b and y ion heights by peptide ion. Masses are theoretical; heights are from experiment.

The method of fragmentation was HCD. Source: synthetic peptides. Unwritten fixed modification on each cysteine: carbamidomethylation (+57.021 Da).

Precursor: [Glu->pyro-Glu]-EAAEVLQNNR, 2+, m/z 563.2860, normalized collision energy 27
<peaks>
175.12 : 3.0 [y1]
254.11 : 12.0 [b3]
289.16 : 6.0 [y2]
322.68 : 4.0 [y5(2+)]
372.21 : 4.0 [y6(2+)]
383.16 : 68.0 [b4]
403.20 : 29.0 [y3]
436.73 : 1.0 [y7(2+)]
472.25 : 1.0 [y8(2+)]
482.22 : 37.0 [b5]
531.26 : 64.0 [y4]
595.31 : 5.0 [b6]
644.35 : 100.0 [y5]
743.42 : 37.0 [y6]
872.46 : 3.0 [y7]
</peaks>

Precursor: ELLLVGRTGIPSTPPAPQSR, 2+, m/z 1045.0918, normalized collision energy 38
<peaks>
175.12 : 35.0 [y1]
243.13 : 64.0 [b2]
262.15 : 7.0 [y2]
356.22 : 63.0 [b3]
469.30 : 19.0 [b4]
487.26 : 33.0 [y4]
568.37 : 4.0 [b5]
625.39 : 3.0 [b6]
655.35 : 10.0 [y6]
732.90 : 3.0 [y14(2+)]
752.40 : 83.0 [y7]
781.49 : 15.0 [b7]
810.94 : 2.0 [y16(2+)]
853.45 : 4.0 [y8]
867.49 : 6.0 [y17(2+)]
882.54 : 4.0 [b8]
939.56 : 9.0 [b9]
940.48 : 3.0 [y9]
980.57 : 33.0 [y19(2+)]
1037.54 : 100.0 [y10]
1052.65 : 33.0 [b10]
1207.64 : 25.0 [y12]
1236.73 : 4.0 [b12]
1308.69 : 25.0 [y13]
1337.78 : 25.0 [b13]
1602.92 : 10.0 [b16]
</peaks>

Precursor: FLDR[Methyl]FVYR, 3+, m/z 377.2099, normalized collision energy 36
<peaks>
175.12 : 98.0 [y1]
261.16 : 1.0 [b2]
338.18 : 34.0 [y2]
377.72 : 90.0 [y5(2+)]
435.24 : 76.0 [y6(2+)]
437.25 : 43.0 [y3]
491.78 : 91.0 [y7(2+)]
546.30 : 16.0 [b4]
584.32 : 100.0 [y4]
</peaks>